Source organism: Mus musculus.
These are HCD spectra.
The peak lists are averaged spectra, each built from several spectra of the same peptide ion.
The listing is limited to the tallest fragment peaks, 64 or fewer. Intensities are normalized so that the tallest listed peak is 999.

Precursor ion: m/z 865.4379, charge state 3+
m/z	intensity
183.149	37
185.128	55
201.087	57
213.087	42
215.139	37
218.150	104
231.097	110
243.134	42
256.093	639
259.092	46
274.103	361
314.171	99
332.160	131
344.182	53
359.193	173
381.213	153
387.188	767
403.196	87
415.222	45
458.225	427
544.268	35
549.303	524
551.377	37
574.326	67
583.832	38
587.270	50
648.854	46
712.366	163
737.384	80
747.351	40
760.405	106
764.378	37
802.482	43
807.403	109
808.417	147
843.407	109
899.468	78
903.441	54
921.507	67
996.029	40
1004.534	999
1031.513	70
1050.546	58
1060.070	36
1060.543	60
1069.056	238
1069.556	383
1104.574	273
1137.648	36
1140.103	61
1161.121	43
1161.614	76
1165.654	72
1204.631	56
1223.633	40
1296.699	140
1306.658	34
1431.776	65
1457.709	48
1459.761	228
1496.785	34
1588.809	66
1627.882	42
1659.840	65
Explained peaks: 1004.53: y(18)++, 1069.56: y(19)++ M+1, 1104.57: y(20)++, 1069.06: y(19)++, 1161.61: y(21)++ M+1, 1060.54: y(19)-NH3++, 1161.12: y(21)++, 996.03: y(18)-NH3++
Suggested sequence: IC(+57.02)LAEQGRPGDHLDSKTEKALQQ
ID confidence: low